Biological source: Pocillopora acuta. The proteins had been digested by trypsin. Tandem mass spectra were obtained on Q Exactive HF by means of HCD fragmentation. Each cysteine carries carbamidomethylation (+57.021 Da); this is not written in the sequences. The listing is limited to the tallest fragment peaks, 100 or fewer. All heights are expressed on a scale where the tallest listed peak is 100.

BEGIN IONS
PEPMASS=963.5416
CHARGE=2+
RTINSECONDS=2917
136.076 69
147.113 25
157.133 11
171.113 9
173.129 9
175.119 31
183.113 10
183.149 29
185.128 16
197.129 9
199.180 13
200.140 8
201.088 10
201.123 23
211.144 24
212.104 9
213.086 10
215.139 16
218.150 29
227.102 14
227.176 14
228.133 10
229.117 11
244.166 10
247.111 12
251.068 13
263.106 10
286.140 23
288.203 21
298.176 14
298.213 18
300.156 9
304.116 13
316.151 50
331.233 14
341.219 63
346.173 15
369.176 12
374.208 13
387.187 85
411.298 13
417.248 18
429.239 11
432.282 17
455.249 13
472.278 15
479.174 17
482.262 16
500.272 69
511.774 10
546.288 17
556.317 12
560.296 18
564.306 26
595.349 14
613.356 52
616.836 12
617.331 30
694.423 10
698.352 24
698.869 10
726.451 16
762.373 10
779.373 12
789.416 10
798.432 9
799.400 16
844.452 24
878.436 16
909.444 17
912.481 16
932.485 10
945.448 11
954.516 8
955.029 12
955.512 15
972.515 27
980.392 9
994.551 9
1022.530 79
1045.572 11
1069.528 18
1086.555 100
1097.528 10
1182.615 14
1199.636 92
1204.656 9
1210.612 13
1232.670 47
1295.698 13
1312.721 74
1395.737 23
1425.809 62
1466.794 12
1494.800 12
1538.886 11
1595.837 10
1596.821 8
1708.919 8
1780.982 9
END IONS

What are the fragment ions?
136.076 is Imm-Y, 147.113 is y1, 200.140 is y2-H2O, 201.123 is y2-NH3, 218.150 is y2, 331.233 is y3, 374.208 is PIY internal, 432.282 is y4, 511.774 is b8 2+, 560.296 is b9 2+, 616.836 is b10 2+, 694.423 is y6, 762.373 is b6, 789.416 is b13-H2O 2+, 798.432 is b13 2+, 909.444 is b7, 955.029 is p-NH3 2+, 1022.530 is b8, 1232.670 is b10, 1395.737 is b11, 1494.800 is b12, 1595.837 is b13, 1708.919 is b14

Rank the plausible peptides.
1. RVTFEEFLPIYVTLAK: very strong, 99%
Likely interfering peptide: SDIAILLINQNIAEEIR, 2+, precursor 963.04. Ions: 175.119 is y1, 288.203 is y2, 316.151 is b3, 387.187 is b4, 417.248 is y3, 500.272 is b5, 546.288 is y4, 613.356 is b6, 844.452 is y7, 972.515 is y8, 1086.555 is y9, 1199.636 is y10, 1312.721 is y11, 1425.809 is y12, 1538.886 is y13